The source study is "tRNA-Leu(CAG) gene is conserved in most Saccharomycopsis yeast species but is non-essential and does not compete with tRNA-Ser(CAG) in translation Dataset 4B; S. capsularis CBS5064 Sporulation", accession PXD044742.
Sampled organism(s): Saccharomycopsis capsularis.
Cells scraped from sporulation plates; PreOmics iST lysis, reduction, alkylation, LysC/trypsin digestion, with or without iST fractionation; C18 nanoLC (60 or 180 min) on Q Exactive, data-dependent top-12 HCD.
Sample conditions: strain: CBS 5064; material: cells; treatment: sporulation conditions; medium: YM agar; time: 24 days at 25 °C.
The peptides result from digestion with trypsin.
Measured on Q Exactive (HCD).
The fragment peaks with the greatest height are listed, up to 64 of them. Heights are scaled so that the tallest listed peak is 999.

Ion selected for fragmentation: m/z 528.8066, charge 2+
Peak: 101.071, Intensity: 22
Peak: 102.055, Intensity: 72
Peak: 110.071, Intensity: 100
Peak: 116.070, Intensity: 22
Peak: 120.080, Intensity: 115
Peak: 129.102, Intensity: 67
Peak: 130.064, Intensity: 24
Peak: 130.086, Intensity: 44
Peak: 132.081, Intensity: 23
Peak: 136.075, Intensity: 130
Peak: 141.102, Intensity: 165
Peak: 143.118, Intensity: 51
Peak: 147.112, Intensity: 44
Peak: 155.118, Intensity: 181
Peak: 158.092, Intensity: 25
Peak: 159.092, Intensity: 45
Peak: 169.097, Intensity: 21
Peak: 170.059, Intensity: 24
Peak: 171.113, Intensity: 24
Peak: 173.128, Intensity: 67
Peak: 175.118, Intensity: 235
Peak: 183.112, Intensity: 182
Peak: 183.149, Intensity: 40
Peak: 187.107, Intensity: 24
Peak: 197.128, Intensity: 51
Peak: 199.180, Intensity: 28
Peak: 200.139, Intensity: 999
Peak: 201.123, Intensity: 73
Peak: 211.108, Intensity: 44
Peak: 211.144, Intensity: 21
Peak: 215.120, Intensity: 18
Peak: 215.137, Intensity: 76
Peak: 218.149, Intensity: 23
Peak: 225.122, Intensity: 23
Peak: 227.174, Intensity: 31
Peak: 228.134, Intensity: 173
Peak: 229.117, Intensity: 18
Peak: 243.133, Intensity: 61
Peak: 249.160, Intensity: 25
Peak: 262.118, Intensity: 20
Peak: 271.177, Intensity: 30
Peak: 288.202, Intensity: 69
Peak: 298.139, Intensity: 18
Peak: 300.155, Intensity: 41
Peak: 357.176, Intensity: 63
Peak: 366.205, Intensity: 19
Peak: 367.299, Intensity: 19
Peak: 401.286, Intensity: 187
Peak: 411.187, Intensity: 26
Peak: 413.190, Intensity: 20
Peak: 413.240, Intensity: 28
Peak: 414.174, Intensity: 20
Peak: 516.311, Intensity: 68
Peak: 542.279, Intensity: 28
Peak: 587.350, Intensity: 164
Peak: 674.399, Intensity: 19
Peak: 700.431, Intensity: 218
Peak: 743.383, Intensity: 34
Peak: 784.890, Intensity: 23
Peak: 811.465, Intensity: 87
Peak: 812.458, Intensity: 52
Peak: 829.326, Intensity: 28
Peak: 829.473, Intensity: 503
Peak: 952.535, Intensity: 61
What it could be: {"NIELADLIR": "near certain, 99%"}
Mods: none
Molecular formula: C46H81N13O15
Calculated mass: 1055.5975 Da
Share of listed intensity explained: 63%
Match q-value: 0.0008
Observed mass: 1055.599 Da
Stretches of unproven order: N1-I2
Identified fragments: E immonium = 102.06, y1-NH3 = 158.09, y1 = 175.12, internal-LI-CO = 199.18, a2 = 200.14, internal-DL-CO = 201.12, b2-NH3 = 211.11, internal-IE-CO = 215.14, internal-IE-H2O = 225.12, internal-LI = 227.17, b2 = 228.13, internal-DL = 229.12, internal-IE = 243.13, y2-NH3 = 271.18, y2 = 288.20, internal-LAD = 300.16, b3 = 357.18, y3 = 401.29, internal-LADL = 413.24, y4 = 516.31, y5 = 587.35, y6 = 700.43, y7-H2O = 811.47, y7 = 829.47